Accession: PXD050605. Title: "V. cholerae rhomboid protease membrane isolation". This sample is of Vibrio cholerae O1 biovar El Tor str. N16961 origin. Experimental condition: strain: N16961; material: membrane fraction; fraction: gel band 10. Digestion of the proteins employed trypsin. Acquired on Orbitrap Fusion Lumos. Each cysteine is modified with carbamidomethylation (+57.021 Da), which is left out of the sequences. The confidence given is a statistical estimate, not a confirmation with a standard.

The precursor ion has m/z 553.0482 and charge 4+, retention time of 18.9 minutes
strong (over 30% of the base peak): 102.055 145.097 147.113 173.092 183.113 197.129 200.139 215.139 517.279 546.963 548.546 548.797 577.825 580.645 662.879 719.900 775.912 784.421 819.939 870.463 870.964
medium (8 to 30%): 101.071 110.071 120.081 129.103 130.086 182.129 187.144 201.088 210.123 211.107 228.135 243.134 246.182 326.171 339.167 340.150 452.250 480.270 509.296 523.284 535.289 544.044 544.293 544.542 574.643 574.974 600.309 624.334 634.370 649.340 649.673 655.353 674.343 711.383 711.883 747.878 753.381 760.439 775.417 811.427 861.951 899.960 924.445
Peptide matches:
* QVEITAENGLHTRPAAQFVK (99%)
Calculated mass: 2208.1651 Da
Intensity explained: 81%
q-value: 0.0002
Organism: Vibrio cholerae
Neutral mass: 2208.164 Da
Residues the ladder does not order: Q1-V2, E3-I4, T12-R13, P14-Q17
Peaks accounted for: 101.071 = a1; 102.055 = E immonium; 110.071 = H immonium; 120.081 = F immonium; 129.103 = y1-H2O; 130.086 = y1-NH3; 145.097 = int TA-CO; 147.113 = y1; 173.092 = int TA; 187.144 = int IT-CO; 197.129 = y3++; 200.139 = a2; 201.088 = int AE; 210.123 = b2-H2O; 211.107 = b2-NH3; 215.139 = int IT; 228.135 = b2; 243.134 = int EI; 246.182 = y2; 339.167 = b3-H2O; 340.150 = b3-NH3; 452.250 = b4-H2O; 480.270 = y13+++; 509.296 = y9++; 523.284 = y14+++; 546.963 = y15+++; 548.546 = precursor-H2O++++; 548.797 = precursor-NH3++++; 577.825 = y10++; 580.645 = y16+++; 624.334 = b6-H2O; 634.370 = y11++; 662.879 = y12++; 711.383 = y13-NH3++; 711.883 = y13-NH3++ isotope; 719.900 = y13++; 753.381 = b7-H2O; 760.439 = y7; 775.417 = y14-H2O++; 775.912 = y14-NH3++; 784.421 = y14++; 811.427 = y15-NH3++; 819.939 = y15++; 861.951 = y16-NH3++; 870.463 = y16++; 870.964 = y16++ isotope; 899.960 = b17-H2O++; 924.445 = b9-H2O